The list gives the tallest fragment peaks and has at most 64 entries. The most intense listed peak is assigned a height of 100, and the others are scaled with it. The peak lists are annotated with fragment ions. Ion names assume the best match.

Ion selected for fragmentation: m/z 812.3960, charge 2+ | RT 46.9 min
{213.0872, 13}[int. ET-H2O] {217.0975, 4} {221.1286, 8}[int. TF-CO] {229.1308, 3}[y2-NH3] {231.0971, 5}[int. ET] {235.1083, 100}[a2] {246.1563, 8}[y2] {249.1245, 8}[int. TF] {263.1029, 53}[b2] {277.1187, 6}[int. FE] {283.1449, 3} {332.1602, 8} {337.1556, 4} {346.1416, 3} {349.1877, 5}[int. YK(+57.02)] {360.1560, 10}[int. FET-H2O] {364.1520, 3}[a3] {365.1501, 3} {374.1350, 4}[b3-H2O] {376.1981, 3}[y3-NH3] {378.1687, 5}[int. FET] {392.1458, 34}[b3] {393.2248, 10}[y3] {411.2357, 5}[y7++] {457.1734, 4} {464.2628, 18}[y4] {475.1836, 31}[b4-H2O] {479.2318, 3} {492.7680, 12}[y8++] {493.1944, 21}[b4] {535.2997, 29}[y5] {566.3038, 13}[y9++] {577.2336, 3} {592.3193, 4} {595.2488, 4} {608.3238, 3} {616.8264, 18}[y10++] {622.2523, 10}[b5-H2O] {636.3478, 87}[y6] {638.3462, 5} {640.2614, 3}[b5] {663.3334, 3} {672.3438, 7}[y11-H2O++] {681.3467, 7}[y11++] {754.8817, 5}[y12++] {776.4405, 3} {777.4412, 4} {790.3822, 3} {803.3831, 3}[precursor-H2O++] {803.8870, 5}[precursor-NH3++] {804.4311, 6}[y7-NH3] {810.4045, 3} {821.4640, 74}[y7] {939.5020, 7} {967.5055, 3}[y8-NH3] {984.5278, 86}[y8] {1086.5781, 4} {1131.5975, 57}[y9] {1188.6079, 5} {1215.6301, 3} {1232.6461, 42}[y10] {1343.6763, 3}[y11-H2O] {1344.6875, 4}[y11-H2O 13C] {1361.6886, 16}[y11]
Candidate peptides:
#1 DFETFYK(+57.02)TAAFAR (0.90)
PTMs: carbamidomethylation on K7; Formula: C76H106N18O22; Calculated monoisotopic mass: 1622.7729 Da; Matched intensity: 91%; Bond coverage: 11 of 12; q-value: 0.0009; Observed mass: 1622.777 Da; Order not shown by the fragments: A12-R13

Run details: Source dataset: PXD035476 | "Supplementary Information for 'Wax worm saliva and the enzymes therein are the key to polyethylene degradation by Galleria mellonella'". Sampled organism(s): Galleria mellonella. Saliva diluted in Tris-Cl/NaCl/DTT/glycerol buffer; tryptic peptides separated on Easy-nLC 1000 with PepMap C18 (15 cm), 60 min gradient; Q Exactive HF, data-dependent top-15 HCD, positive mode; Sequest/Proteome Discoverer search. Experimental condition: material: saliva; time: larva; medium: beeswax. Protein digestion was performed with trypsin. Mass spectrometer: Q Exactive HF.